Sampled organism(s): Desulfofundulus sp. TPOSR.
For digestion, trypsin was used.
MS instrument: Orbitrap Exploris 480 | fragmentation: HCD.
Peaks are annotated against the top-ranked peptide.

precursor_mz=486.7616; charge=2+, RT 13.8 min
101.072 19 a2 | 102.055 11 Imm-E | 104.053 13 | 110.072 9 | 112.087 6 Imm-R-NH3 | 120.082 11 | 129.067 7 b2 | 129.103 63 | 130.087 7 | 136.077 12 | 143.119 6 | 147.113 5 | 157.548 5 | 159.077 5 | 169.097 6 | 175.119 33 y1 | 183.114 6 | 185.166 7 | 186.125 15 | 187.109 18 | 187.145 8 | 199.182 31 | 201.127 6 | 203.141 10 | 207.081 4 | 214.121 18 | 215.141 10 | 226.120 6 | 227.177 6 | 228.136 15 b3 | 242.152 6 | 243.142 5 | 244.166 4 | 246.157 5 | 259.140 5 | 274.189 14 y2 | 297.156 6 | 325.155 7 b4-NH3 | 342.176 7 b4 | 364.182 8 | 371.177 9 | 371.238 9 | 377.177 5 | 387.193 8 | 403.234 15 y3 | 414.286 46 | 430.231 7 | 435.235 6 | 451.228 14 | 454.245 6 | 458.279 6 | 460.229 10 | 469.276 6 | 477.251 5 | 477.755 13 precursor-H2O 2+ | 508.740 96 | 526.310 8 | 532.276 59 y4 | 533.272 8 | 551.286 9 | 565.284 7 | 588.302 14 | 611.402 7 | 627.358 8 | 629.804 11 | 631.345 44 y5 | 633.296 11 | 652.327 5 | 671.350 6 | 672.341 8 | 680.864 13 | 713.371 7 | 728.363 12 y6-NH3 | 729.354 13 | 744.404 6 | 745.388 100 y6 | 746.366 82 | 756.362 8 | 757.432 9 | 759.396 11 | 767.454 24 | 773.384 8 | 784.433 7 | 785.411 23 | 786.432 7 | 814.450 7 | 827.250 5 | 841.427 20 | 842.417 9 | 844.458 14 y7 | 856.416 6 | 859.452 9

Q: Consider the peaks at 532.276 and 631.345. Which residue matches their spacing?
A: They sit 99.069 apart, and that matches valine (V) (residue mass 99.068).

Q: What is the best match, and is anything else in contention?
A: GAVNVEEVR
Confidence in the match: 99%
Could also be: n/a

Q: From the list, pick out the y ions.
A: y1, y2, y3, y4, y5, y6 and y7.

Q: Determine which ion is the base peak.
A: m/z 745.388: y6, the last 6 residues (NVEEVR), charge 1+.

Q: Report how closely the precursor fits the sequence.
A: By calculation the m/z is 486.7591, which means an error of +5.2 ppm.

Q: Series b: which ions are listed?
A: b2, b3 and b4.